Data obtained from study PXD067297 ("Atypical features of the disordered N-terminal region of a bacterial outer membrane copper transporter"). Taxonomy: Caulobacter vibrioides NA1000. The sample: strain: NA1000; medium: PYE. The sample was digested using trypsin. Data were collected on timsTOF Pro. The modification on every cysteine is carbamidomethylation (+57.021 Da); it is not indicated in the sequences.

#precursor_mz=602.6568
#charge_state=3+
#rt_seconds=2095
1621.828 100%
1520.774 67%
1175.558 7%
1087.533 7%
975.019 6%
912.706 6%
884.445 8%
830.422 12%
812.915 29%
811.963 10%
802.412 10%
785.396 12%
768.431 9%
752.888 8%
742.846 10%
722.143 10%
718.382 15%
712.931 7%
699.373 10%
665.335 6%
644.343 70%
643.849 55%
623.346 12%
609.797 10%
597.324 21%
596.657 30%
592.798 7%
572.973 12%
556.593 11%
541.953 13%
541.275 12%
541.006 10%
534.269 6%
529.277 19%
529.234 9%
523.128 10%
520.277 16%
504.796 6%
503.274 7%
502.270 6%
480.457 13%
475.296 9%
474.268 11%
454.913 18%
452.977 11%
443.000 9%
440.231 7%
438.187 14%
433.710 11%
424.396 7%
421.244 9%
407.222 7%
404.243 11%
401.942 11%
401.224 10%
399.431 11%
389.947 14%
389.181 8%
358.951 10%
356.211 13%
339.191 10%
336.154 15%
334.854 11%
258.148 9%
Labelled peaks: 404.24: y4, 475.30: y5, 643.85: y12++, 1520.77: y14, 1621.83: y15, 520.28: b5, 592.80: b11++, 830.42: b16++, 802.41: y15-H2O++, 502.27: b5-H2O, 596.66: prec-H2O+++, 336.15: internal-TSF, 665.34: internal-PDRAPQ
First choice: ALTSFPDRAPQFAGVTK (confidence 0.90)
Elemental formula: C82H128N22O24
Calculated monoisotopic mass: 1804.9472 Da
Explained intensity: 36%
Bond coverage: 7 of 16
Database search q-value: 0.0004
Protein match: Aminoacyl peptidase (CCNA_02753, A0A0H3C9W9)
Taxon: Caulobacter vibrioides
Neutral mass: 1804.949 Da
Stretches of unproven order: A1-L2, S4-F5, P6-Q11, G14-T16